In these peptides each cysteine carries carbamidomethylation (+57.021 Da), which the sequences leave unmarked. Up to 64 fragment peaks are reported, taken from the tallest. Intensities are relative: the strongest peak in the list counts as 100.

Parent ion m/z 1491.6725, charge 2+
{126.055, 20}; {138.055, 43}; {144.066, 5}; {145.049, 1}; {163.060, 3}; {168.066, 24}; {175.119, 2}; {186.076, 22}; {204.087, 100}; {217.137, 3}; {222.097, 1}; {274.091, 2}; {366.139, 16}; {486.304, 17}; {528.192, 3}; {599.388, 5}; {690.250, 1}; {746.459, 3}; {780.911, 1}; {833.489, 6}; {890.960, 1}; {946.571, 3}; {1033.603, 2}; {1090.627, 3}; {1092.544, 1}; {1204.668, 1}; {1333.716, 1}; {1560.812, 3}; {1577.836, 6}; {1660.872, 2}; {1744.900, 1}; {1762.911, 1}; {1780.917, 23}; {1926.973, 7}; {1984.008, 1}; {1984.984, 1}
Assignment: MIEN(+1403.51)GSLSFLPTLR at M+1, probability 90%
Mods: an N-glycan of composition HexNAc3Hex4Fuc1 on N4; Share of listed intensity explained: 88%; Bonds covered: 10 of 13; Residues whose order the peaks leave open: M1-I2, P11-L13
Peak assignments:
{126.055, 20} = none; {138.055, 43} = oxonium HexNAc fragment; {144.066, 5} = oxonium HexNAc fragment; {145.049, 1} = none; {163.060, 3} = none; {168.066, 24} = oxonium HexNAc-2H2O; {175.119, 2} = y1; {186.076, 22} = oxonium HexNAc-H2O; {204.087, 100} = oxonium HexNAc; {217.137, 3} = a2; {222.097, 1} = none; {274.091, 2} = none; {366.139, 16} = oxonium HexHexNAc; {486.304, 17} = y4; {528.192, 3} = oxonium Hex2HexNAc; {599.388, 5} = y5; {690.250, 1} = none; {746.459, 3} = y6; {780.911, 1} = none; {833.489, 6} = y7; {890.960, 1} = Y1^2+; {946.571, 3} = y8; {1033.603, 2} = y9; {1090.627, 3} = y10; {1092.544, 1} = b10; {1204.668, 1} = y11; {1333.716, 1} = y12; {1560.812, 3} = none; {1577.836, 6} = Y0; {1660.872, 2} = none; {1744.900, 1} = none; {1762.911, 1} = none; {1780.917, 23} = Y1; {1926.973, 7} = Y1+Fuc; {1984.008, 1} = Y2; {1984.984, 1} = none

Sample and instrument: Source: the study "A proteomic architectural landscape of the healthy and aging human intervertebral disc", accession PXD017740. Sample origin: Homo sapiens. Recorded for this sample: material: intervertebral disc; extract: 4M guanidine hydrochloride extract, tryptic peptides; fraction: high pH reversed-phase fraction 2. Protein cleavage by trypsin. Acquired on Orbitrap Fusion Lumos with HCD.